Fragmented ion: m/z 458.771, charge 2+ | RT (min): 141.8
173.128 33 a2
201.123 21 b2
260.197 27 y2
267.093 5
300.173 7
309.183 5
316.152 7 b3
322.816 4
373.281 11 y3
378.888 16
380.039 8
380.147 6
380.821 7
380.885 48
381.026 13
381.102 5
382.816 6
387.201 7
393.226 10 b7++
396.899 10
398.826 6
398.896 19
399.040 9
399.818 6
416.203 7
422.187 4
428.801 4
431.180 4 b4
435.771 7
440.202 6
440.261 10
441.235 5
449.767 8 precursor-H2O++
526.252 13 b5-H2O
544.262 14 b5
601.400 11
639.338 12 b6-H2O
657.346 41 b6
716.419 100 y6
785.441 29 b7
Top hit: SLDDIIKL (confidence 90%)
Chemical formula: C41H73N9O14; Calculated mass: 915.5277 Da; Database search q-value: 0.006; Observed mass: 915.527 Da

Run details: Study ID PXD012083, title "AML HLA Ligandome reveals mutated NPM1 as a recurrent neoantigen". The sample comes from Homo sapiens. Cell lysis, HLA class I capture with W6/32 or HLA-DR capture with L243 on Protein A Sepharose, acetic acid elution, MWCO filtration, C18 StageTip desalting; nanoLC-MS/MS on in-house C18 columns, Orbitrap Elite (patients) or Fusion Lumos (cell lines). Sample details: material: peripheral blood mononuclear cells; clinical group: acute myeloid leukemia; extract: HLA-bound peptides (immunoprecipitation). Data were acquired on peptides that had not been treated with a protease. Fragmentation: CID.